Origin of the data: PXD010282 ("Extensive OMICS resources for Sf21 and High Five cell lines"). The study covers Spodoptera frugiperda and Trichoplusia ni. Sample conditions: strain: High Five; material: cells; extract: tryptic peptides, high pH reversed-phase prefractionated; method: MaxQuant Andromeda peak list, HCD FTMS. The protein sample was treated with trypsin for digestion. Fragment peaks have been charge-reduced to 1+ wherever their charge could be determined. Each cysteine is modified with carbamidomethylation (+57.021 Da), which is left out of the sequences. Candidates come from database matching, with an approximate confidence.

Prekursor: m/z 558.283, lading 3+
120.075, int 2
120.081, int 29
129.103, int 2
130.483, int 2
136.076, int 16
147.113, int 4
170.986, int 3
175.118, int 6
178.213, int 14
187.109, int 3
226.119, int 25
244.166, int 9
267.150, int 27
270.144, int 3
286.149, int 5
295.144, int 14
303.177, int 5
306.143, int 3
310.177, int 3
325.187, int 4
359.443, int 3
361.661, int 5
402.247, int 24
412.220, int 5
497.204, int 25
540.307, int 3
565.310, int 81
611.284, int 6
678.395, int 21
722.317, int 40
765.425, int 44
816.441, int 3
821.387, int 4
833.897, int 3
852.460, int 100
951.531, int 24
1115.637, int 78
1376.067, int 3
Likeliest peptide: FFSDPQVSSLYVQR [very strong]
Mods: none
Cleavages seen: 10 of 13
Order not fixed by the main ion series: S3-D4, P5-Q6
Marked peaks: 120.081 (immonium F), 136.076 (immonium Y), 175.118 (y1), 187.109 (int. VS), 226.119 (int. PQ), 267.150 (a2), 286.149 (y2-17), 295.144 (b2), 303.177 (y2), 325.187 (int. PQV), 402.247 (y3), 412.220 (int. PQVS), 497.204 (b4), 565.310 (y4), 678.395 (y5), 722.317 (b6), 765.425 (y6), 821.387 (b7), 852.460 (y7), 951.531 (y8)